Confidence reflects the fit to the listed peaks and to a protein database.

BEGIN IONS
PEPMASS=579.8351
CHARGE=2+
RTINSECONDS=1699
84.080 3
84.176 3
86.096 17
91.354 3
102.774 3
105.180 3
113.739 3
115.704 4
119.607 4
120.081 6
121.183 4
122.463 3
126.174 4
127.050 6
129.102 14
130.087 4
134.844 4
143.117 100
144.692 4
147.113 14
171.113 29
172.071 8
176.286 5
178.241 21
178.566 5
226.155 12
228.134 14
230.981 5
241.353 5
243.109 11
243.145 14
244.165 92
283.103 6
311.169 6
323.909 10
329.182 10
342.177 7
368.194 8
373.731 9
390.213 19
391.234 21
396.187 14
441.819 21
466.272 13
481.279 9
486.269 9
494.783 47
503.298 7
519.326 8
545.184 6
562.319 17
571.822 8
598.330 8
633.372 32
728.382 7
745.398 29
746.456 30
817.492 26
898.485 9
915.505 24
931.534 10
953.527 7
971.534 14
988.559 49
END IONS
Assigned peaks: a2 (143.12) | y2 (244.17) | y9 (988.56) | y9(2+) (494.78) | y5 (633.37) | y6 (746.46) | b2 (171.11) | y7 (817.49) | b9 (915.51) | y3 (391.23) | NKF internal (390.21) | immonium L/I (86.10) | NK internal (243.15) | b5-NH3 (396.19) | y9-NH3 (971.53) | b3 (228.13) | y1 (147.11) | y1-H2O (129.10) | y8(2+) (466.27) | y2-H2O (226.16) | GNA internal (243.11) | y8 (931.53) | b9-NH3 (898.49) | y6(2+) (373.73) | y9-NH3(2+) (486.27) | GN internal (172.07) | y4 (519.33) | b4 (342.18) | INKF internal (503.30) | immonium F (120.08) | y1-NH3 (130.09) | immonium K-NH3 (84.08)
First choice: GLGNAINKFPK [99%]
Mods: none | Molecular formula: C53H87N15O14 | Calculated monoisotopic mass: 1157.6557 Da | Error: -0.0 ppm | Cleavages seen: 9 of 10 | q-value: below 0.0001

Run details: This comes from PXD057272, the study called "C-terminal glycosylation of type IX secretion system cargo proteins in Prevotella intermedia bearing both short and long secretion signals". The sample was sourced from Prevotella intermedia ATCC 25611 = DSM 20706. Conditions of this sample: strain: ATCC 25611; medium: brain-heart infusion and tryptic soy broth with hemin, vitamin K and cysteine; time: 24 h growth. Digestion enzyme: trypsin. Acquisition instrument: Orbitrap Fusion Lumos.